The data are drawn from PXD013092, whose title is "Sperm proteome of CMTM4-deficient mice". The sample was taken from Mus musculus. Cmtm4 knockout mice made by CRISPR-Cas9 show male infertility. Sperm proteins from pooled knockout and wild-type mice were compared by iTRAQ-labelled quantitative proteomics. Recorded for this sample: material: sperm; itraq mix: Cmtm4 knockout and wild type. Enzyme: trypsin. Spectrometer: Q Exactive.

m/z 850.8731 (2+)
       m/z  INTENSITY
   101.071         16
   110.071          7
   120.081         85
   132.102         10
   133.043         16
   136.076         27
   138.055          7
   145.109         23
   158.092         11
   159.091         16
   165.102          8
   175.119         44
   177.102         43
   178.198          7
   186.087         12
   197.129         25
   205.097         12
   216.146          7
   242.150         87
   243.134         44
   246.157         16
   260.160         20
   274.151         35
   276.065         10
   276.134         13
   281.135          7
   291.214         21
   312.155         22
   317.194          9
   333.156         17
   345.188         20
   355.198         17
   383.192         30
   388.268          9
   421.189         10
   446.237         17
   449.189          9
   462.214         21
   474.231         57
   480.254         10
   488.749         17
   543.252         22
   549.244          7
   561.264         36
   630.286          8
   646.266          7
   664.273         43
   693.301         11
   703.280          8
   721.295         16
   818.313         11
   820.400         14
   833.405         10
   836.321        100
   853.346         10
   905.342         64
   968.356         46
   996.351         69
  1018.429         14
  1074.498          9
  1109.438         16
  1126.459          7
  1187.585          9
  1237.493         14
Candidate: [+144.1021]-EAESC[+57.0215]DC[+57.0215]LQGFQL (high)
Modifications: an iTRAQ 4-plex tag on the N-terminus, carbamidomethylation on C5 and carbamidomethylation on C7; Monoisotopic mass: 1699.7304 Da; Precursor mass error: +0.8 ppm; Intensity explained: 64%; Bonds covered: 11 of 12; Neutral mass: 1699.732 Da; Cleavage: one end was not made by the enzyme
Peak assignments: 101.071: imm. Q | 120.081: imm. F | 132.102: y1 | 133.043: imm. C(cam) | 145.109: whole tag | 158.092: internal QG-CO | 177.102: internal GF-CO | 186.087: internal QG | 205.097: internal GF | 242.150: y2-H2O | 243.134: y2-NH3 | 246.157: a1 | 260.160: y2 | 274.151: b1 | 276.065: internal C[+57.0215]D | 276.134: internal FQ | 317.194: a2 | 333.156: internal QGF | 345.188: b2 | 446.237: a3 | 474.231: b3 | 543.252: b4-H2O | 561.264: b4 | 693.301: a5 | 703.280: b5-H2O | 721.295: b5 | 818.313: b6-H2O | 836.321: b6 | 968.356: a7 | 996.351: b7 | 1109.438: b8 | 1237.493: b9